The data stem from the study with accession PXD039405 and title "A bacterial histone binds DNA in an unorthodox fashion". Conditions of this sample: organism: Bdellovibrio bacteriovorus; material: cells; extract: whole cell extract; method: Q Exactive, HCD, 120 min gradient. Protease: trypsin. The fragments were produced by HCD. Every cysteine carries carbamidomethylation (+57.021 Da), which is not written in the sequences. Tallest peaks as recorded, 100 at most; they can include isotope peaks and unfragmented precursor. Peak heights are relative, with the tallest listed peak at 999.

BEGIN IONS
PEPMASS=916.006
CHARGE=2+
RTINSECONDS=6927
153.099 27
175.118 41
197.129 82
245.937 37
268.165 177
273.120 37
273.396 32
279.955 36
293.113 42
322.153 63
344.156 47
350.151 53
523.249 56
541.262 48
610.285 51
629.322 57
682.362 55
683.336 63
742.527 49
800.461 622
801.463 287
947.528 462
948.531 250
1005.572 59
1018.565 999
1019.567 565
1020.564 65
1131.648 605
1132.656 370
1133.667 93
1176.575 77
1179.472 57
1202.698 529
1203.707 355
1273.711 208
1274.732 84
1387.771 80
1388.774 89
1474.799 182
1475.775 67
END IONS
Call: LTAASNAAIAFPVTTVAGR
Match probability: 99%
Share of listed intensity explained: 88%
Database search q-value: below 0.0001
Protein: Peptidase S74 (B9G79_03075, A0A1Z3N571)
Position in protein: 450-468
Observed mass: 1829.997 Da
Order not shown by the fragments: L1-A4, P12-G18
Assigned peaks: 175.118 y(1); 197.129 b(2)-H2O; 268.165 b(3)-H2O; 273.120 int(ASN); 344.156 int(AASN); 541.262 b(6)-NH3; 629.322 b(7); 683.336 b(8)-NH3; 800.461 y(8); 801.463 y(8) isotope; 947.528 y(9); 948.531 y(9) isotope; 1018.565 y(10); 1019.567 y(10) isotope; 1020.564 y(10) 2nd isotope; 1131.648 y(11); 1132.656 y(11) isotope; 1133.667 y(11) 2nd isotope; 1202.698 y(12); 1203.707 y(12) isotope; 1273.711 y(13); 1387.771 y(14); 1388.774 y(14) isotope; 1474.799 y(15)